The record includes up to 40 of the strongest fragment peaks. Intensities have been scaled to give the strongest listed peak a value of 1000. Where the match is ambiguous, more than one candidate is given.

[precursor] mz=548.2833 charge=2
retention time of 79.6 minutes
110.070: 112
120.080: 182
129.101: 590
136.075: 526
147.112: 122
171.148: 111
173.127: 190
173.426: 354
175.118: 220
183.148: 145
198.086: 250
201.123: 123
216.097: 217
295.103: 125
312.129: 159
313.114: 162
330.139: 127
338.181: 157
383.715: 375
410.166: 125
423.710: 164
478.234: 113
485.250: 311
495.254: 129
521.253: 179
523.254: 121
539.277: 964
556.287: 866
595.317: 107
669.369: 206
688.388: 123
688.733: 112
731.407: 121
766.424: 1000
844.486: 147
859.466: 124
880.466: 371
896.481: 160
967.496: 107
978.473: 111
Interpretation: QSNPIAFYR
Certainty: 99%
Mods: none
Calculated monoisotopic mass: 1094.5509 Da
Error: +1.1 ppm
Source protein: MBL fold metallo-hydrolase (WMQ36_00090, A0ABV1CZ03)
Taxon: Enterocloster hominis
Precursor neutral mass: 1094.552 Da
Residues whose order the peaks leave open: none
Interpreted peaks: 120.080: imm(F) | 136.075: imm(Y) | 175.118: y1 | 198.086: b2-H2O | 216.097: b2 | 312.129: b3-H2O | 313.114: b3-NH3 | 330.139: b3 | 338.181: y2 | 383.715: y6++ | 410.166: b4-NH3 | 485.250: y3 | 523.254: b5-NH3 | 539.277: p-H2O++ | 556.287: y4 | 669.369: y5 | 766.424: y6 | 880.466: y7 | 967.496: y8

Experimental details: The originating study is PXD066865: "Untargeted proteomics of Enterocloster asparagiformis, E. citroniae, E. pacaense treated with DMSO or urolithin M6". The sample: material: cell lysate; treatment: vehicle (DMSO); time: 4 h. enzyme=trypsin. Acquisition instrument: Orbitrap Fusion.